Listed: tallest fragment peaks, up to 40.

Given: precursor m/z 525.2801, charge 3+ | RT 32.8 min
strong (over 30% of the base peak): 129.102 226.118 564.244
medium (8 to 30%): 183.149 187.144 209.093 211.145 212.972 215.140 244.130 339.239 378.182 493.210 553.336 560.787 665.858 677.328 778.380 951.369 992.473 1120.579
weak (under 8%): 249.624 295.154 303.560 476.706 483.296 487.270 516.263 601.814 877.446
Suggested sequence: DKPLKDVTIADC[Propionamide]GK
Estimated confidence: 99%
Mods: propionamide on C12; Elemental formula: C67H116N18O23S; Mass error: +0.2 ppm; Matched intensity: 82%; Bonds covered: 9 of 13; Neutral mass: 1572.818 Da
Peak annotations: 129.102 [y_1-H2O], 564.244 [y_5], 226.118 [b_2-H2O], 378.182 [y_3], 665.858 [y_12++], 677.328 [y_6], 778.380 [y_7], 992.473 [y_9], 493.210 [y_4], 560.787 [y_10++], 183.149 [int. PL-CO], 244.130 [b_2], 339.239 [int. KPL], 215.140 [int. TI], 187.144 [int. TI-CO], 1120.579 [y_10], 553.336 [int. PLKDV], 211.145 [int. PL], 877.446 [y_8]

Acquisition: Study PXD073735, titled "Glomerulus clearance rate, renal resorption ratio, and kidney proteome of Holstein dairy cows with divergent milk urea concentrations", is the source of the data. The biological source of the sample is Bos taurus. Conditions of this sample: strain: German Holstein; material: kidney cortex and medulla; medium: total mixed ration, 15% crude protein. The proteins had been digested by trypsin. Recorded on Q Exactive HF.